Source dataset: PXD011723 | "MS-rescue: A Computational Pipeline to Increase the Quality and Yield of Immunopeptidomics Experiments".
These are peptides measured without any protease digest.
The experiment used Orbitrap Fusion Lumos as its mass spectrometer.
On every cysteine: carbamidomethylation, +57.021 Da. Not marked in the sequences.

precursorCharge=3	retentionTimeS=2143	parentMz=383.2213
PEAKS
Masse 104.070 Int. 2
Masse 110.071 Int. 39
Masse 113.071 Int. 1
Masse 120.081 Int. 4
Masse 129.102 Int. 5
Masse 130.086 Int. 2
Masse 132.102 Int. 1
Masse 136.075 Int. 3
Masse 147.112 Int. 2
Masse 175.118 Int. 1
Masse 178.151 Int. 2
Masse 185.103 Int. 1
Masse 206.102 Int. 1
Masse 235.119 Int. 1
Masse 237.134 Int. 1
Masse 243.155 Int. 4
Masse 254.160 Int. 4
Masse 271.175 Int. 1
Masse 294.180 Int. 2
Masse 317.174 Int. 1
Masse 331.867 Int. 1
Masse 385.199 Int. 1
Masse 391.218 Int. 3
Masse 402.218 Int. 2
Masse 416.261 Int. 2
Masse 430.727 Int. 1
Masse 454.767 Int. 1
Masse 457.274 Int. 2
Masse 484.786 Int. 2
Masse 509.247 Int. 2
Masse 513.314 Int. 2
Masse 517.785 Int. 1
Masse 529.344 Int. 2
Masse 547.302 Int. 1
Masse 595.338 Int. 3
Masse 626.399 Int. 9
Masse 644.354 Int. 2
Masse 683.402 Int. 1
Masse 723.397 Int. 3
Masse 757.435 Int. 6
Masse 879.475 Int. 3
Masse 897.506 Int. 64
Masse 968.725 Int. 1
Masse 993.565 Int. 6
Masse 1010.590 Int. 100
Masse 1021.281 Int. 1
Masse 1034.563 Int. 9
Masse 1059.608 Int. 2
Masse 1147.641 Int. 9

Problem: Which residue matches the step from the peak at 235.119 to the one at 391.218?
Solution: They sit 156.099 apart, and that matches arginine (R) (residue mass 156.101).

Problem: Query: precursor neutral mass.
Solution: Multiplying (m/z − 1.00728) by 3 gives a neutral mass of 1146.642 Da.

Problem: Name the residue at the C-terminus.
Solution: Leucine or isoleucine, L/I.

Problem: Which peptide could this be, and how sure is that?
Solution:
#1 HPRMPLQRL (99%)

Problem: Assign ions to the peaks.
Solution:
132.102: y1
416.261: y3
529.344: y4
626.399: y5
757.435: y6
457.274: y7^2+
1010.590: y8
235.119: b2
391.218: b3
430.727: b7^2+
271.175: y2-17
993.565: y8-17
254.160: internal PR
385.199: internal PRM
595.338: internal PRMPL
723.397: internal PRMPLQ
110.071: imm. H

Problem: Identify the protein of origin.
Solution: RING finger protein 44 (RNF44, Q7L0R7), residues 210 to 218.

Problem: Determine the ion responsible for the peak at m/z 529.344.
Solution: m/z 529.344 is due to y4, that is, the last 4 residues (LQRL), charge 1+.